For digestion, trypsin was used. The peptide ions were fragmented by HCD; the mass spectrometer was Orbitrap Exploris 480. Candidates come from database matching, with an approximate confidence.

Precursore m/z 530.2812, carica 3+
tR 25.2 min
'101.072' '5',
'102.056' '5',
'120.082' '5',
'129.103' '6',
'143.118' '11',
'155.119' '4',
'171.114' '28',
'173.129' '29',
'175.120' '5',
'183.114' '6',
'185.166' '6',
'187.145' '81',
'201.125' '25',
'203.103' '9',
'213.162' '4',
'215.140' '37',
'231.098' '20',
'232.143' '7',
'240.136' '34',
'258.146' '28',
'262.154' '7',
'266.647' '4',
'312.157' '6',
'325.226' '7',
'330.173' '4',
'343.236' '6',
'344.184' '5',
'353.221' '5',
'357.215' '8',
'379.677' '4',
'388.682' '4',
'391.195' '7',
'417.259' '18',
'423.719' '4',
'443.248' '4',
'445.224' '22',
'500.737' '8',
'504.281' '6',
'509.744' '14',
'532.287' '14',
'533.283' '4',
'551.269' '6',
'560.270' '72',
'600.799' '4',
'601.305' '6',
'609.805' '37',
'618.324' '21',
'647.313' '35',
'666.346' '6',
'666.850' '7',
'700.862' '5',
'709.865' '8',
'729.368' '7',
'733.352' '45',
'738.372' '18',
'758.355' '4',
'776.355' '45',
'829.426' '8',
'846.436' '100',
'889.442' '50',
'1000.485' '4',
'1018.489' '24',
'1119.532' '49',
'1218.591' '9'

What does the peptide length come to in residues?
The peptide has 15 residues.

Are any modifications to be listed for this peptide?
Negative.

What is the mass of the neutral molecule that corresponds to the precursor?
By the relation M = (m/z − 1.00728) × 3, M is 1587.822 Da.

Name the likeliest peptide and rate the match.
#1 LGSLVTELEDDGKGR (prob. 99%)

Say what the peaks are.
175.12 = y1; 232.14 = y2; 417.26 = y4; 532.29 = y5; 266.65 = y5^2; 647.31 = y6; 776.36 = y7; 388.68 = y7^2; 889.44 = y8; 445.22 = y8^2; 1018.49 = y9; 509.74 = y9^2; 1119.53 = y10; 560.27 = y10^2; 1218.59 = y11; 609.81 = y11^2; 666.35 = y12^2; 709.87 = y13^2; 738.37 = y14^2; 171.11 = b2; 258.15 = b3; 758.36 = y7-H2O; 379.68 = y7-H2O^2; 1000.49 = y9-H2O; 500.74 = y9-H2O^2; 551.27 = y10-H2O^2; 600.80 = y11-H2O^2; 700.86 = y13-H2O^2; 729.37 = y14-H2O^2; 240.14 = b3-H2O; 353.22 = b4-H2O; 143.12 = a2; 173.13 = internal SL-CO; 183.11 = internal SL-H2O; 185.17 = internal LV-CO; 201.13 = internal SL; 203.10 = internal TE-CO; 213.16 = internal LV; 231.10 = internal TE; 344.18 = internal TEL; 357.22 = internal GSLV; 102.06 = imm. E; 601.31 = y11-H2O^2 M+1; 666.85 = y12^2 M+1
Likely interfering peptide: TLLDNLESR, charge 2, m/z 530.79; its peaks: 215.14 = b2; 262.15 = y2; 391.20 = y3; 504.28 = y4; 618.32 = y5; 733.35 = y6; 846.44 = y7